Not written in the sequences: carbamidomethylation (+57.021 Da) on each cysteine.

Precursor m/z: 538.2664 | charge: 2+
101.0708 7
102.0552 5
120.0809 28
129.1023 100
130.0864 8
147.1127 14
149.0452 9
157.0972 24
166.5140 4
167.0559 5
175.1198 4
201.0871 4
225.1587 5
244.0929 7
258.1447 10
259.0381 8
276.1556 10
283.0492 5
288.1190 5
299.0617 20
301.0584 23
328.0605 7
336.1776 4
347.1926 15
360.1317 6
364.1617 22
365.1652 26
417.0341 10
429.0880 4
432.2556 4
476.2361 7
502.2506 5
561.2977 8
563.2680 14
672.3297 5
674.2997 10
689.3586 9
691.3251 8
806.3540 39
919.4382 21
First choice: [Carbamyl]-ILDQSEAEK (0.99)
Chemical formula: C44H74N12O19
Monoisotopic mass: 1074.5193 Da
Precursor mass error: -1.0 ppm
From protein: Major vault protein (MVP, Q14764)
Protein positions: 693-701
Taxon: Homo sapiens
Observed mass: 1074.518 Da
Interpreted peaks: 101.0708 -> Q immonium | 102.0552 -> E immonium | 129.1023 -> a1+ | 130.0864 -> y1-NH3+ | 147.1127 -> y1+ | 157.0972 -> b1+ | 201.0871 -> internal EA | 244.0929 -> internal DQ | 258.1447 -> y2-H2O+ | 276.1556 -> y2+ | 288.1190 -> internal SEA | 347.1926 -> y3+ | 476.2361 -> y4+ | 563.2680 -> y5+ | 674.2997 -> y6-NH3+ | 691.3251 -> y6+ | 806.3540 -> y7+ | 919.4382 -> y8+

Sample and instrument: The sample was sourced from Homo sapiens. Sample conditions: clinical group: histologically normal; time: adult; material: adrenal gland; extract: basic reversed-phase peptide fractionation; method: basic reversed-phase fractionation, LTQ Orbitrap Velos; fraction: 03. Peptides were produced with trypsin as the protease. MS/MS fragmentation: HCD.